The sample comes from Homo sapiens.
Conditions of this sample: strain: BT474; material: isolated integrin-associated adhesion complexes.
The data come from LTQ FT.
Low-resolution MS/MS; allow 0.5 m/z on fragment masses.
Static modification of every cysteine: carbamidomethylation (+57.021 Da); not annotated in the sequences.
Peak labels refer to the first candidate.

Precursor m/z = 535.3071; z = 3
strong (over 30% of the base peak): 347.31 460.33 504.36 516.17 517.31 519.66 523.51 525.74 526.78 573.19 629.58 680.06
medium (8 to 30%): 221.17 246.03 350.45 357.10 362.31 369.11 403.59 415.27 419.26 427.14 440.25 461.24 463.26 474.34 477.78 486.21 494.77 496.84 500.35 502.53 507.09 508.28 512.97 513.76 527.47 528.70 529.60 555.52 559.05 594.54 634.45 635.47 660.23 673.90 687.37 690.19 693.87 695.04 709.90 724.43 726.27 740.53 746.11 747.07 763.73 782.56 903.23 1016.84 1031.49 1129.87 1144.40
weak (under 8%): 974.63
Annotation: 246.03 [y2 +VK], 347.31 [y3 +T], 460.33 [y4 +L], 709.90 [y12^2], 1031.49 [b8], 516.17 [b8^2], 629.58 [b10^2 +IL], 680.06 [b11^2 +T], 461.24 [y4+i]
Peptide: WLCKIMAQILTVK (confidence 95%)
Mods: only the fixed ones; Chemical formula: C74H126N18O17S2; Monoisotopic mass: 1602.8990 Da; Precursor mass error: +0.3 ppm; Bond coverage: 5 of 12; Protein match: Leucine-rich repeat serine/threonine-protein kinase 2 (LRRK2, Q5S007); Position in protein: 1602-1614; Taxon: Homo sapiens; Measured neutral mass: 1602.899 Da